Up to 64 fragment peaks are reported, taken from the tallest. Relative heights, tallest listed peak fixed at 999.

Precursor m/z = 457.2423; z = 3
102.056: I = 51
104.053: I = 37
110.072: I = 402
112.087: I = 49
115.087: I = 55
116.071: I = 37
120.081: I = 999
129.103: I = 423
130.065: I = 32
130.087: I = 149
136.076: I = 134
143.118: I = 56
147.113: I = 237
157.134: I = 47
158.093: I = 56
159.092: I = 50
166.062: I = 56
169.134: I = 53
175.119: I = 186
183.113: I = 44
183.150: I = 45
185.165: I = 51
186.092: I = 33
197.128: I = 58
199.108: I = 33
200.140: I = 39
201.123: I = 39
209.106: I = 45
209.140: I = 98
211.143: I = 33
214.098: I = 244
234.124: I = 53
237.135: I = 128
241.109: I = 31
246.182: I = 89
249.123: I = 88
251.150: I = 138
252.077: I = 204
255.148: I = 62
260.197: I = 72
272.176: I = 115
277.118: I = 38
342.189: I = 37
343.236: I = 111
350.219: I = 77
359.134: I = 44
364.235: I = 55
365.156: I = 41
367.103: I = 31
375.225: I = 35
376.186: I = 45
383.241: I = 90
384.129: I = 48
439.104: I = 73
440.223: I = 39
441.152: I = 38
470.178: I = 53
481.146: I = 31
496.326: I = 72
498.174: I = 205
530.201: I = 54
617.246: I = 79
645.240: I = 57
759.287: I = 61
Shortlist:
1. AHSSM[Oxidation]VGIDLPVK, probability 90%
Modifications: oxidation on M5
Calculated mass: 1368.7071 Da
Intensity explained: 25%
Cleavages seen: 5 of 12
Protein match: Phosphoglycerate kinase (pgk-1, P38667)
Location: 172-184
Organism: Neurospora crassa
Measured neutral mass: 1368.705 Da
Order not shown by the fragments: A1-H2, S3-M5, V6-L10
Fragment matches: {"104.053": "imm(M)", "110.072": "imm(H)", "129.103": "y1-H2O", "130.087": "y1-NH3", "147.113": "y1", "209.106": "b2", "246.182": "y2", "343.236": "y3", "365.156": "b4-H2O", "530.201": "b5"}

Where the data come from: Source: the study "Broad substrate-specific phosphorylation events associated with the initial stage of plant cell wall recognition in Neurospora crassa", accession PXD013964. Species of origin: Neurospora crassa. Enzymatic digestion was performed using trypsin. Acquisition instrument: Q Exactive.